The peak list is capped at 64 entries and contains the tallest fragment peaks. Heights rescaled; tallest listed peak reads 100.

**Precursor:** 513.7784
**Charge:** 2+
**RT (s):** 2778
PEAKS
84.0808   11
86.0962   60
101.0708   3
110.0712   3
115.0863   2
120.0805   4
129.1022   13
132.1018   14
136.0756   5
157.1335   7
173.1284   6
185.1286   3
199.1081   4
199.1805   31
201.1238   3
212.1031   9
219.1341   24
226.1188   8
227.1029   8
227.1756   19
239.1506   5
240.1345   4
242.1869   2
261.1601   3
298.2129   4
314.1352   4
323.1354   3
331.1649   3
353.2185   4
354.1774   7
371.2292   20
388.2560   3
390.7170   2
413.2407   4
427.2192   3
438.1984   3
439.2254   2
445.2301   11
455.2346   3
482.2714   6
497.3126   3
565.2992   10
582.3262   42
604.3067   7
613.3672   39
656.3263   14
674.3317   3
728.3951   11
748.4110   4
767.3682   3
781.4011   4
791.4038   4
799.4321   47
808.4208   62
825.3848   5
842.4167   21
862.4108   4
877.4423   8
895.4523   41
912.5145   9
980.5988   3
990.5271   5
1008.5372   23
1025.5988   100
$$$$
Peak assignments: 84.0808 imm(K-NH3); 86.0962 imm(L/I); 132.1018 y1; 199.1081 internal EP-CO; 201.1238 y2-H2O; 212.1031 internal PN; 219.1341 y2; 227.1029 internal EP; 242.1869 b2; 314.1352 internal PES; 353.2185 b3-H2O; 371.2292 b3; 427.2192 y4-H2O; 438.1984 internal EPNP; 439.2254 b8-H2O^2; 445.2301 y4; 565.2992 b5-NH3; 582.3262 b5; 656.3263 y6; 808.4208 b7; 877.4423 b8-H2O; 895.4523 b8
Assignment: KLEPNPESL (99%)
PTMs: none; Theoretical neutral mass: 1025.5393 Da; Mass error: +2.8 ppm; Matched intensity: 45%; Species: Homo sapiens; Observed mass: 1025.542 Da
Further peaks fit a co-eluting peptide: LLADPQQKI (2+, m/z 513.30): 227.1756 b2; 298.2129 b3; 388.2560 y3; 413.2407 b4; 613.3672 y5; 728.3951 y6; 799.4321 y7; 912.5145 y8

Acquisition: Species: Homo sapiens. Recorded for this sample: run type: fraction series; strain: SK-N-MC expressing HLA-A*02:01; material: cells; health: Ewing sarcoma; treatment: untreated; extract: HLA class I peptides (bb7.2 immunoprecipitation); fraction: 6. The workflow contained no protease digestion step. The peptides were measured on Orbitrap Fusion.